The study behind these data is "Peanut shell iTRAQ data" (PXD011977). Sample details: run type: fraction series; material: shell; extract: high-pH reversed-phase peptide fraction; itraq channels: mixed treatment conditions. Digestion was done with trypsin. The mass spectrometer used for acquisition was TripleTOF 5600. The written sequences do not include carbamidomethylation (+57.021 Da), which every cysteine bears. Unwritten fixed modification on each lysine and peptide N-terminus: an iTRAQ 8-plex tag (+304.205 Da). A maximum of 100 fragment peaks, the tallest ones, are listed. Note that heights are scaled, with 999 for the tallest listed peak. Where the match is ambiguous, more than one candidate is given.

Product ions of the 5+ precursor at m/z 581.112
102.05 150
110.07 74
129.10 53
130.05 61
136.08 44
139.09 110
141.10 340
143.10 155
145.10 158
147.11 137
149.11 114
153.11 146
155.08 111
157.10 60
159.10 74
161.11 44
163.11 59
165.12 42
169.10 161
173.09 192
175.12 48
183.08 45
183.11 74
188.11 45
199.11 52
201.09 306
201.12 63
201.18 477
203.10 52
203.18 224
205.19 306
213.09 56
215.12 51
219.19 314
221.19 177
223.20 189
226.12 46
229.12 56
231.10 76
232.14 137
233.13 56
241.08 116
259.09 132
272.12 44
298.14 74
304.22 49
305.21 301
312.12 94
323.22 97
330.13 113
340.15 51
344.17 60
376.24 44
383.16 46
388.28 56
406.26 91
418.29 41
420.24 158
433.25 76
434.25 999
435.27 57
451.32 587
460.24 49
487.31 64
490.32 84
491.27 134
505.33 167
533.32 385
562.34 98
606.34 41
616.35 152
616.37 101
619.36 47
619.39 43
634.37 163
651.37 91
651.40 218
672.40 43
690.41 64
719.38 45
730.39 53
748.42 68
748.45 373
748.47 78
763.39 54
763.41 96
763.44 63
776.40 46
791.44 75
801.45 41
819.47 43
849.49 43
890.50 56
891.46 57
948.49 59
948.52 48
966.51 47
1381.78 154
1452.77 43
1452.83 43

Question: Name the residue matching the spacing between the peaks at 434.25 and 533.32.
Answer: Taking the difference yields 99.07, in agreement with valine (V), residue mass 99.07.

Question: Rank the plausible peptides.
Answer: EVTEEGKAEAEEAATPAEK
Reliability: confident, 99%

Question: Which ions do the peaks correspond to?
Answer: b1 (434.25) | y1 (451.32) | b2 (533.32) | y4 (748.45) | y3 (651.40) | a2 (505.33) | b3 (634.37) | b7 (1381.78) | b3-H2O (616.35) | imm. E (102.05) | y2-H2O (562.34) | b4 (763.41) | a1 (406.26) | b9++ (791.44) | internal PAE (298.14) | b11++ (891.46) | internal AEA (272.12) | y5 (849.49) | b8 (1452.83)

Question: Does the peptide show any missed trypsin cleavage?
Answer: Missed cleavage count: 1; located after K7.

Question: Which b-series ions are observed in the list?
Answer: b1, b2, b3, b4, b7, b8, b9 and b11.

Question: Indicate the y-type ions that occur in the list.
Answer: y1, y3, y4 and y5.